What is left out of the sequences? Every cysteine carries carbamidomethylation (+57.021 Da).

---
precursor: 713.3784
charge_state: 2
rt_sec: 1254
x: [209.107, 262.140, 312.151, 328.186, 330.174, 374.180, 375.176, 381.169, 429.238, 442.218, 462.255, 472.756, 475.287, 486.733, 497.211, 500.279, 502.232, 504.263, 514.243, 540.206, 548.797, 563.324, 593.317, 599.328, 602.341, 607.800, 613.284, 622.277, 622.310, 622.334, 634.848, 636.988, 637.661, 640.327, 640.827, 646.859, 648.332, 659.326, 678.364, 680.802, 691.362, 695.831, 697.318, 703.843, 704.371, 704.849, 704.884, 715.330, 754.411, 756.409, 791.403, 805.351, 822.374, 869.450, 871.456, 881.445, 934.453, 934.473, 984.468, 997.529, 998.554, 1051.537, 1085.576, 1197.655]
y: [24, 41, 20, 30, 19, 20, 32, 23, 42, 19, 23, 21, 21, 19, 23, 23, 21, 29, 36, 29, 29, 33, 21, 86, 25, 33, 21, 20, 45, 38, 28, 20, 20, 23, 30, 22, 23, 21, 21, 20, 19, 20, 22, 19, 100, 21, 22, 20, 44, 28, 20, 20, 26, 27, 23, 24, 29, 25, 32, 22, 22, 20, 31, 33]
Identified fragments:
- 262.140: y2
- 312.151: b3-H2O
- 429.238: b4
- 504.263: y4
- 548.797: y9(2+)
- 599.328: y10(2+)
- 640.327: b11(2+)
- 640.827: b11(2+) 13C
- 646.859: y11-H2O(2+)
- 704.371: precursor-H2O(2+)
- 704.884: precursor-NH3(2+)
- 754.411: y6
- 791.403: b7-H2O
- 869.450: y7
- 997.529: y8
- 1197.655: y10
Top hit: DITVKDHILEDK (99%)
Elemental formula: C62H104N16O22
Monoisotopic mass: 1424.7511 Da
Share of listed intensity explained: 34%
Bond coverage: 8 of 11
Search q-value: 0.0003

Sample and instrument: This sample is of Flavobacterium sp. F52 origin. Sample conditions: strain: DSM2064 (UW101); material: whole cells; medium: minimal A medium with xyloglucan. Cleaved with trypsin. Run on Orbitrap Fusion.